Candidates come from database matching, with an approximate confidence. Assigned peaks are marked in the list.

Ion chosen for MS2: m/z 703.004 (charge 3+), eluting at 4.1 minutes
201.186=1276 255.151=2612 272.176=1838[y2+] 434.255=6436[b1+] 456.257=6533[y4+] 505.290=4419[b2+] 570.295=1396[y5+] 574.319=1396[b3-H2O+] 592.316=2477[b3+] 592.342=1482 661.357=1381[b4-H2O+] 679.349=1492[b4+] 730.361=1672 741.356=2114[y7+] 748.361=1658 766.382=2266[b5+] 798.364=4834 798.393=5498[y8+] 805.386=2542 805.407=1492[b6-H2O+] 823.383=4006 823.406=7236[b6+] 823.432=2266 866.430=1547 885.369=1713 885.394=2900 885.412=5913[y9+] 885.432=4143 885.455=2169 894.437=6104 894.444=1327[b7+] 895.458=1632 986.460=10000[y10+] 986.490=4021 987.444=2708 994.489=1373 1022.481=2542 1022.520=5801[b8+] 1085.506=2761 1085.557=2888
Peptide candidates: {"[iTRAQ8plex]-EASSSGAQVTSGGNNPSPR": "very strong, 99%"}
Modifications: an iTRAQ 8-plex tag on the N-terminus
Calculated mass: 2106.0244 Da
Matched intensity: 54%
Bonds covered: 15 of 18
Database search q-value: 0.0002
Residues whose order the peaks leave open: G13-N14, P16-S17, P18-R19

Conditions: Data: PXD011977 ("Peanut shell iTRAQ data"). Sample organism: Arachis hypogaea. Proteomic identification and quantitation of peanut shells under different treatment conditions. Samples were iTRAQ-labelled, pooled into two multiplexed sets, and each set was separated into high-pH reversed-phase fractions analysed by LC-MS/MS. Recorded for this sample: run type: fraction series; material: shell; extract: high-pH reversed-phase peptide fraction; itraq channels: mixed treatment conditions. Peptides were generated by digestion with trypsin. MS/MS acquired on TripleTOF 5600.